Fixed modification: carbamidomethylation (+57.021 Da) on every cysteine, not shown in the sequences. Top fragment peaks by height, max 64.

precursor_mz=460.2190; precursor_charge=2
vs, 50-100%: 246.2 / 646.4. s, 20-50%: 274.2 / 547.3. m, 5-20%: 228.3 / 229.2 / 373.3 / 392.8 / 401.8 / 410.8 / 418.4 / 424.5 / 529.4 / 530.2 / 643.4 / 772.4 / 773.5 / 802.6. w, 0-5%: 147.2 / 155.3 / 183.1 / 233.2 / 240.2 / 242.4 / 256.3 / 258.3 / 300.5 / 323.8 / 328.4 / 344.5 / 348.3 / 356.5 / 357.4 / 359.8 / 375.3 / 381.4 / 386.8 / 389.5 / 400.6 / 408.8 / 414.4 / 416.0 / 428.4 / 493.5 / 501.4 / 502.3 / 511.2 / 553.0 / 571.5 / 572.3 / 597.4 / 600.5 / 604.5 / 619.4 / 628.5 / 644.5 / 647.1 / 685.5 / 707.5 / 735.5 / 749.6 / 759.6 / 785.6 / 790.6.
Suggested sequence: CLVEKGDV
Confidence: 99%
Not ruled out: none close
Elemental formula: C38H66N10O14S | Calculated monoisotopic mass: 918.4481 Da | Cleavage: one end was not made by the enzyme
Ions assigned:
- y2+, 233.2
- a2+, 246.2
- b2-H2O+, 256.3
- b2+, 274.2
- y6++, 323.8
- b3+, 373.3
- b7++, 401.8
- y4+, 418.4
- b4+, 502.3
- y5-H2O+, 529.4
- y5+, 547.3
- y6+, 646.4
- b7+, 802.6

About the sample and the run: Origin (species): Homo sapiens. Sample details: material: cerebrospinal fluid; clinical group: pneumococcal meningitis; time: hospital admission, before antibiotics. Cleavage enzyme: trypsin. MS instrument: LTQ Orbitrap | fragmentation: CID. The fragment scans are low resolution (about ±0.5 m/z).